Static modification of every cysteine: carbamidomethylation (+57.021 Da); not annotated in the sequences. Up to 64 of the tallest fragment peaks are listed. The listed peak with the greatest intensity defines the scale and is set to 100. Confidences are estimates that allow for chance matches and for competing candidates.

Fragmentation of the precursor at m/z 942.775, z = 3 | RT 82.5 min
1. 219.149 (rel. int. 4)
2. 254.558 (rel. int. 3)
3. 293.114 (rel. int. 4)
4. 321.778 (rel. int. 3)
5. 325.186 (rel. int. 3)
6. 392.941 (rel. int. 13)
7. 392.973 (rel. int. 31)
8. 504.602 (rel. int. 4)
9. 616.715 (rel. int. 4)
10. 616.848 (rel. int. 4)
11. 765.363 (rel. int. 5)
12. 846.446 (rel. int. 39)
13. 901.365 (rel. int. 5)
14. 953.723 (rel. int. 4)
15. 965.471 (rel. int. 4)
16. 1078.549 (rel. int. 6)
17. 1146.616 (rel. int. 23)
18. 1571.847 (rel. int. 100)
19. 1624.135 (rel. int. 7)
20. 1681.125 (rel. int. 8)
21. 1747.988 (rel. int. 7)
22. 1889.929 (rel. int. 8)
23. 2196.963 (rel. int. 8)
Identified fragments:
ion	m/z
y6	765.363
y8 +TV	965.471
y9 +I	1078.549
b2 +YE	293.114
Top candidate: YELQDVWPDSVDDSVITVTWSM(ox)PK
Confidence in the match: 60%

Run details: The sample is from Schistosoma mansoni. Recorded for this sample: material: esophageal fragment of adult worm; time: adult, 45 days after mouse infection. enzyme=trypsin. Acquired on Q Exactive HF.